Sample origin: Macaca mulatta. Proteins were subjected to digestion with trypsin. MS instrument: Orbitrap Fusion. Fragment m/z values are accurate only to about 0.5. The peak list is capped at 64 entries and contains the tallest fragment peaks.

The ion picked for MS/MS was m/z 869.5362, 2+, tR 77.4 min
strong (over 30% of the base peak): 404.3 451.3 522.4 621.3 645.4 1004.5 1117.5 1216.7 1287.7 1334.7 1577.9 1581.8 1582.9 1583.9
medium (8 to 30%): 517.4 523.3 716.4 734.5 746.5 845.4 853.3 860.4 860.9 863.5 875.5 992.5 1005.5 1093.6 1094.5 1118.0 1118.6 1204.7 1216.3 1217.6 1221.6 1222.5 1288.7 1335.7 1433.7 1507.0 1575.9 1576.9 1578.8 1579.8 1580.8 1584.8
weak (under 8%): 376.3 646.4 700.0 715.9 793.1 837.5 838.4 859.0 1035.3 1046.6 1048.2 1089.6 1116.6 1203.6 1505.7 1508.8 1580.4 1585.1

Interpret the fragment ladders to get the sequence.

Precursor record: m/z 869.5362 | charge 2+ | neutral mass 1737.058 Da.

y ladder, read from the C-terminal end, beginning with water plus a proton (19.018):
y1 451.3: +432.3 = K(+304.21)
y2 522.4: +71.1 = A
y3 621.3: +98.9 = V
y4 734.5: +113.2 = L/I
y5 863.5: +129.0 = E
y6 992.5: +129.0 = E
y7 1093.6: +101.1 = T
y8 1221.6: +128.0 = Q
y9 1334.7: +113.1 = L/I
From the last y ion to the intact peptide (MH+): 403.4 = V with the terminal +304.21

From a start of one proton (1.007), the b ions read from the N-terminal end:
b1 404.3: +403.3 = V with the terminal +304.21
b2 517.4: +113.1 = L/I
b3 645.4: +128.0 = Q
b4 746.5: +101.1 = T
b5 875.5: +129.0 = E
b6 1004.5: +129.0 = E
b7 1117.5: +113.0 = L/I
b8 1216.7: +99.2 = V
b9 1287.7: +71.0 = A
Going from the last b ion to the whole peptide (MH+ minus water): 432.4 = K(+304.21)

The peptide [TMTpro]-VLQTEELVAK[TMTpro] is the match, with a theoretical mass of 1737.053 Da. The ladders do not distinguish L from I.

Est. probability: 99%
Assignments: [(451.3, "y1"), (522.4, "y2"), (621.3, "y3"), (734.5, "y4"), (863.5, "y5"), (992.5, "y6"), (1093.6, "y7"), (1221.6, "y8"), (1334.7, "y9"), (404.3, "b1"), (517.4, "b2"), (645.4, "b3"), (746.5, "b4"), (875.5, "b5"), (1004.5, "b6"), (1117.5, "b7"), (1216.7, "b8"), (1287.7, "b9"), (716.4, "y4-H2O"), (845.4, "y5-H2O"), (1203.6, "y8-H2O"), (1204.7, "y8-NH3"), (376.3, "a1"), (1089.6, "a7"), (860.4, "precursor-H2O++"), (523.3, "y2 M+1"), (646.4, "b3 M+1"), (1005.5, "b6 M+1"), (1094.5, "y7 M+1"), (1217.6, "b8 M+1"), (1222.5, "y8 M+1"), (1288.7, "b9 M+1"), (1335.7, "y9 M+1")]